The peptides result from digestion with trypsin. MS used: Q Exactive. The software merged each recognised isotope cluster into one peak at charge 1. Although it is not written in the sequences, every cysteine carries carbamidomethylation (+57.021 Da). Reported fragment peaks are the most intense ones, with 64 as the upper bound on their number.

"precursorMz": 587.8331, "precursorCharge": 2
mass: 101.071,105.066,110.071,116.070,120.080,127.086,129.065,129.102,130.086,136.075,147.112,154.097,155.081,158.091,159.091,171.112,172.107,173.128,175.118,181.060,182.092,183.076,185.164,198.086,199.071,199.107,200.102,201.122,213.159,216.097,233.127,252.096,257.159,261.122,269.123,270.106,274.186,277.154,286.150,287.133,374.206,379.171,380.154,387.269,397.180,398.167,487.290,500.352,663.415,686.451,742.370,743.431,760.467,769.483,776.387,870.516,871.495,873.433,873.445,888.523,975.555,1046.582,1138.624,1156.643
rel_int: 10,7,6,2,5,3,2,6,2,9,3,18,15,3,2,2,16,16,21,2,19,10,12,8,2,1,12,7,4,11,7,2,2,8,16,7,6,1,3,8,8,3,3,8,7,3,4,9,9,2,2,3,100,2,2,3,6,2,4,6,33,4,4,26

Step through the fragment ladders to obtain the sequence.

For the precursor at m/z 587.8331 in charge state 2+, the neutral mass is 1173.652 Da.

y series, read from the C-terminus, starting from water plus a proton (19.018):
y1 175.118: +156.100 = R
y2 274.186: +99.068 = V
y3 387.269: +113.083 = L/I
y4 500.352: +113.083 = L/I
y5 663.415: +163.063 = Y
y6 760.467: +97.052 = P
y7 888.523: +128.056 = Q
y8 975.555: +87.032 = S
What is left from the last y ion to MH+: 199.10 = a gap that fits A + Q (order open)

Reading the b ions from the N-terminus, with a proton (1.007) as the start:
b2 200.102: +199.095 = a gap that fits A + Q (order open)
b3 287.133: +87.031 = S

These singly charged ions give only part of the sequence: {199.095}SQPYLLVR. Read L as L or I.

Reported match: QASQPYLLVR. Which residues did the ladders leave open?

199.095 Da is QA, whose residues add up to 199.096.
The peptide's calculated mass is 1173.651 Da.

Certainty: near certain, 99%
Ions assigned:
- a1, 101.071
- Imm-Y, 136.075
- y1-NH3, 158.091
- a2, 172.107
- y1, 175.118
- b2-H2O, 182.092
- b2-NH3, 183.076
- int. LV-CO, 185.164
- int. SQ-H2O, 198.086
- b2, 200.102
- int. LV, 213.159
- int. SQ, 216.097
- int. PY-CO, 233.127
- y2-NH3, 257.159
- int. PY, 261.122
- b3-H2O, 269.123
- b3-NH3, 270.106
- y2, 274.186
- int. YL, 277.154
- b3, 287.133
- int. PYL, 374.206
- y3, 387.269
- b4-H2O, 397.180
- b4-NH3, 398.167
- int. PYLL, 487.290
- y4, 500.352
- y5, 663.415
- y6, 760.467
- y7-NH3, 871.495
- y7, 888.523
- y8, 975.555